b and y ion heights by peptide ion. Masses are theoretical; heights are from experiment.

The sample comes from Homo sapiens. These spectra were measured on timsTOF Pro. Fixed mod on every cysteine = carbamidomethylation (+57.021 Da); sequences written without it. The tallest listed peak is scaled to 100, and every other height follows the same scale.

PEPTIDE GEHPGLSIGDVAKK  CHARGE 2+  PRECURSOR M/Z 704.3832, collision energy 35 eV
275.208 38 y2
324.130 100 b3
346.245 36 y3
421.183 40 b4
445.313 9 y4
560.340 47 y5
591.289 75 b6
617.362 54 y6
678.321 21 b7
730.446 23 y7
791.405 20 b8
817.478 30 y8
930.562 8 y9
963.453 45 b10
987.583 9 y10
1062.521 19 b11
1084.636 68 y11
1133.559 11 b12
1261.654 18 b13

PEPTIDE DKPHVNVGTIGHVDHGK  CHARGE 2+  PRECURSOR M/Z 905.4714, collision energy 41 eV
244.129 56 b2
341.193 100 y3
456.220 59 y4
478.241 57 b4
555.289 73 y5
577.309 38 b5
691.352 53 b6
692.347 51 y6
749.369 59 y7
790.421 54 b7
847.442 37 b8
862.453 10 y8
963.501 26 y9
1020.522 45 y10
1061.574 9 b10
1119.591 22 y11
1233.633 46 y12
1332.702 21 y13
1566.814 19 y15

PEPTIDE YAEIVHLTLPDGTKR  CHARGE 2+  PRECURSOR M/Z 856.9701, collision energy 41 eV
235.108 42 b2
364.150 56 b3
461.283 100 y4
477.234 39 b4
576.303 46 b5
576.310 68 y5
673.363 80 y6
713.362 60 b6
786.447 29 y7
826.446 40 b7
887.495 54 y8
927.493 63 b8
1000.579 60 y9
1040.578 24 b9
1137.630 42 b10
1137.637 39 y10
1236.706 41 y11
1252.657 10 b11
1309.679 45 b12

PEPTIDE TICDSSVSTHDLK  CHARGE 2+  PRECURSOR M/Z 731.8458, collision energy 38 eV
215.139 40 b2
375.170 21 b3
375.224 26 y3
490.197 83 b4
512.283 100 y4
577.229 54 b5
613.330 23 y5
700.362 78 y6
799.431 22 y7
886.463 26 y8
973.495 88 y9
1088.522 48 y10
1248.552 62 y11
1316.579 11 b12